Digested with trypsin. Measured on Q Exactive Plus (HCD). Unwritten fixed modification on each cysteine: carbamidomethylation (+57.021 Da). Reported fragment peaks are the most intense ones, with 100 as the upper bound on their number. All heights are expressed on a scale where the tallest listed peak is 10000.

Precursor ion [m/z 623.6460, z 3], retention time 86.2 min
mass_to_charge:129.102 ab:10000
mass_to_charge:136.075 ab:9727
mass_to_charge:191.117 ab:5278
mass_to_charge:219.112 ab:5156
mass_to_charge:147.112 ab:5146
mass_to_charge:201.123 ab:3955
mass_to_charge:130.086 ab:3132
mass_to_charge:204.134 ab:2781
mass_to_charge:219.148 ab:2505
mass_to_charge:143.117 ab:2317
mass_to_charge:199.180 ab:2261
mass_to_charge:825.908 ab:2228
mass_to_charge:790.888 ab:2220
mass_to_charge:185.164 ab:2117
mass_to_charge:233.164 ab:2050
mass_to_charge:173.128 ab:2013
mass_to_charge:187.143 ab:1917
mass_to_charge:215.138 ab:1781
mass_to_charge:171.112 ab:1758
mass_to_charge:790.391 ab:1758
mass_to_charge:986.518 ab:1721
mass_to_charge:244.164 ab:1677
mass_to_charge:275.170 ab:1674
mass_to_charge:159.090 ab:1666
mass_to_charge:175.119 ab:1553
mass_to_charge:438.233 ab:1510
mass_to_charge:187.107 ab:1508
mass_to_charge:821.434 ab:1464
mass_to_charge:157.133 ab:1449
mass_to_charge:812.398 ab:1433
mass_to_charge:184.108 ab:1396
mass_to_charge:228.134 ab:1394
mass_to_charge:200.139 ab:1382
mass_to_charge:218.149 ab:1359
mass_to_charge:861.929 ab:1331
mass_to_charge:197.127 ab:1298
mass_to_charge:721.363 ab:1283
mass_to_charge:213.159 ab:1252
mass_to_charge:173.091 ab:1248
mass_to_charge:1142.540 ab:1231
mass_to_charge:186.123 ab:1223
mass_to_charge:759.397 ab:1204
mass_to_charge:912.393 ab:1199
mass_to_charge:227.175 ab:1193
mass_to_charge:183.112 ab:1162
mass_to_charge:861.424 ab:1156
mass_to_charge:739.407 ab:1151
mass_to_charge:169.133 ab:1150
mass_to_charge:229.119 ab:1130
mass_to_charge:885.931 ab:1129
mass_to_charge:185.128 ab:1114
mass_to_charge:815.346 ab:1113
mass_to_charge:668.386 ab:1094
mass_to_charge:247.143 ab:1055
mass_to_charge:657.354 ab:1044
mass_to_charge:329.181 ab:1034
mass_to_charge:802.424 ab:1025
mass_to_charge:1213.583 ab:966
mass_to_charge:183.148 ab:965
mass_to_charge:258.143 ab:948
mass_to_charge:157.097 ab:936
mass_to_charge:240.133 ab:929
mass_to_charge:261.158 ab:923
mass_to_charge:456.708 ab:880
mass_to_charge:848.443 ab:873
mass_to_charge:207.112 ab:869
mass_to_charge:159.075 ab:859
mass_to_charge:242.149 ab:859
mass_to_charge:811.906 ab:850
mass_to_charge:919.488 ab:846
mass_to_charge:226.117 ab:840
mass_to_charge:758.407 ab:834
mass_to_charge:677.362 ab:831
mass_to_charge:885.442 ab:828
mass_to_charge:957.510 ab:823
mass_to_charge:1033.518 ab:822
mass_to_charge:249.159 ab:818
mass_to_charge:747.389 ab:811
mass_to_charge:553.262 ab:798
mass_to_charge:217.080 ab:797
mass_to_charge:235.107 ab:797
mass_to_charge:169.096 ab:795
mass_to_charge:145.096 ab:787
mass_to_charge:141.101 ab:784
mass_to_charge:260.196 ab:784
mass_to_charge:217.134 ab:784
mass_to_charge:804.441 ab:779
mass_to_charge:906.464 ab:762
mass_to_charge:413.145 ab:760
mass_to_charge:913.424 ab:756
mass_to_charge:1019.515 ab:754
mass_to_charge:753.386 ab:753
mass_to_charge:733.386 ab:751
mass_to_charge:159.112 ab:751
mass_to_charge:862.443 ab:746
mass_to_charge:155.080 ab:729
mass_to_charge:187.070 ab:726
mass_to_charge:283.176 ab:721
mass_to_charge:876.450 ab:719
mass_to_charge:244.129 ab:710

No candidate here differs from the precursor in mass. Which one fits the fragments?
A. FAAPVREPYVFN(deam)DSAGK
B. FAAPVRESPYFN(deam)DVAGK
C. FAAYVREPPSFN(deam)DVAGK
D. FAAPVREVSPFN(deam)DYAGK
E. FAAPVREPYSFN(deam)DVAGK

D
b and y ions matched to peaks: 7 for A, 7 for B, 7 for C, 12 for D and 7 for E.

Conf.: 95%
Assigned peaks: 129.10 y1-H2O, 130.09 y1-NH3, 136.08 imm(Y), 147.11 y1, 186.12 y2-H2O, 187.11 y2-NH3, 191.12 a2, 204.13 y2, 219.11 b2, 240.13 internal AAP, 258.14 y3-NH3, 275.17 y3, 438.23 y4, 456.71 y8++, 553.26 y5, 790.39 y14++, 790.89 y14++ isotope, 815.35 y7, 825.91 y15++, 861.42 y16++, 861.93 y16++ isotope, 957.51 b9